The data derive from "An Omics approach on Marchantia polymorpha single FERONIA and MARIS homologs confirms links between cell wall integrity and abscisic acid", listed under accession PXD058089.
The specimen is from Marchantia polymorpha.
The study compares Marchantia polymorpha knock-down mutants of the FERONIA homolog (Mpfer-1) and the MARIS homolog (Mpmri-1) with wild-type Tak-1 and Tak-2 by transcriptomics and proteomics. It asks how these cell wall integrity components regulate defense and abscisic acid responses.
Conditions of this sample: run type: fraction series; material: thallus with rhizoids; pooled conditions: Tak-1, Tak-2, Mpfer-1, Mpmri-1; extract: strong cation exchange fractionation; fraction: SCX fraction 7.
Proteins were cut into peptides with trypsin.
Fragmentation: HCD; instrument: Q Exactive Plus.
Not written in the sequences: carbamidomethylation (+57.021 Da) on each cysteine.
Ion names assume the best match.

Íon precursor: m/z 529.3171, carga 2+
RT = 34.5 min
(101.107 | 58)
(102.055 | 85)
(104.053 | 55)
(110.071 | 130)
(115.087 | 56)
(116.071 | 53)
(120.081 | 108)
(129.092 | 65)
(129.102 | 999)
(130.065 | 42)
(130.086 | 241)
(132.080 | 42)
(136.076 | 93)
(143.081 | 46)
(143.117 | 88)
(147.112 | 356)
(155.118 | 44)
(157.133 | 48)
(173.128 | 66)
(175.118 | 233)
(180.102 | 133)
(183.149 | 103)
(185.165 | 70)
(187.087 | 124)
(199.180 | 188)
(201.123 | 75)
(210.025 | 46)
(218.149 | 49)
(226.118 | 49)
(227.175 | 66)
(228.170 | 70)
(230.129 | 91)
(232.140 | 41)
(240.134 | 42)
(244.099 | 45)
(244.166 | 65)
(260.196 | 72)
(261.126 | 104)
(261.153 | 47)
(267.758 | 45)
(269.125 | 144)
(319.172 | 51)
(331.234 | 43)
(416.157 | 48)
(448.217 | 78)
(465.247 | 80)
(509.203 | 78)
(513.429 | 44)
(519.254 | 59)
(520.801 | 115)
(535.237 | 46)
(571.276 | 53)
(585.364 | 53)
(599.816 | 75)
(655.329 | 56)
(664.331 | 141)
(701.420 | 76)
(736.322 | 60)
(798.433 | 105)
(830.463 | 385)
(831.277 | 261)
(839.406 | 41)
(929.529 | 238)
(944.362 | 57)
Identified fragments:
147.112: y1 +K
260.196: y2 +L
331.234: y3 +A
701.420: y7
830.463: y8 +E
929.529: y9 +V
228.170: b2 +KV
798.433: b8
129.102: y1-18
130.086: y1-17
101.107: a1
520.801: precursor-17^2
102.055: Imm-E
Proposed sequence: KVEAEVAALK (very high, 99%)
Modified residues: none
Chemical formula: C47H84N12O15
Monoisotopic mass: 1056.6179 Da
Explained intensity: 42%
Measured neutral mass: 1056.620 Da
Order taken from the database: A4-A7